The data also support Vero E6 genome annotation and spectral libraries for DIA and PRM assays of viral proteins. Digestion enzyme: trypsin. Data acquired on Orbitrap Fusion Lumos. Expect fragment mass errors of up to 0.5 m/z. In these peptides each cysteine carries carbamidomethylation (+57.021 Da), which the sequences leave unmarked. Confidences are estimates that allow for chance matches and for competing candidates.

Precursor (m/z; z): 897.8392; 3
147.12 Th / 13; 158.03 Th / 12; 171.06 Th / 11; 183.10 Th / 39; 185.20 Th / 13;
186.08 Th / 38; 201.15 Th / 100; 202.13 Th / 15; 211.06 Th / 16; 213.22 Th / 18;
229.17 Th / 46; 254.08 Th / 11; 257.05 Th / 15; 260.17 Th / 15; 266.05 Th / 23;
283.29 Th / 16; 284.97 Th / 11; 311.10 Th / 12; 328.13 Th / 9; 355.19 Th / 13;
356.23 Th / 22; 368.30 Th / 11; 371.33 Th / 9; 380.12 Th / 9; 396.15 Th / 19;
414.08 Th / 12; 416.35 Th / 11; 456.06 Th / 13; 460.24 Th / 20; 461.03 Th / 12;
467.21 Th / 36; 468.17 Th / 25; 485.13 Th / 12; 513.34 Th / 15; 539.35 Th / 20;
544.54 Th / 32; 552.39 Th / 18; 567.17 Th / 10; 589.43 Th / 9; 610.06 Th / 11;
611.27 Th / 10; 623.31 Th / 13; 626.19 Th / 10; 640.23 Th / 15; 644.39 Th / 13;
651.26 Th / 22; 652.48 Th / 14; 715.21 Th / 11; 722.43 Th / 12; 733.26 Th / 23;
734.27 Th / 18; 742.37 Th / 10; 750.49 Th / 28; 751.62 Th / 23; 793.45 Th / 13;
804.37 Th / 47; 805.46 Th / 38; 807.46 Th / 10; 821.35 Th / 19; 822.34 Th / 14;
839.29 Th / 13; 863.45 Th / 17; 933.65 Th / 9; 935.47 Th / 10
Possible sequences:
1. EVANAVVRPLGQVLGTPSVAGSESLLK | 0.99
Mods: none
Molecular formula: C118H203N33O38
Intensity explained: 41%
Neutral mass: 2690.496 Da
Residues the ladder does not order: E1-V2, A3-N4, V6-R8, P9-G11, Q12-L14, G15-T16, P17-V19, G21-S22, S24-L25
Marked peaks:
- a2, 201.15
- y8, 804.37
- b2, 229.17
- b5-H2O, 467.21
- y11 2+, 544.54
- y7, 733.26
- y3-NH3, 356.23
- y4, 460.24
- b4-H2O, 396.15
- b2-H2O, 211.06
- y2, 260.17
- y13 2+, 623.31
- y3-H2O, 355.19
- b8, 839.29
- y1, 147.12
- y16 2+, 793.45
- b5, 485.13
- b4, 414.08
- b6-NH3, 567.17
- y5, 589.43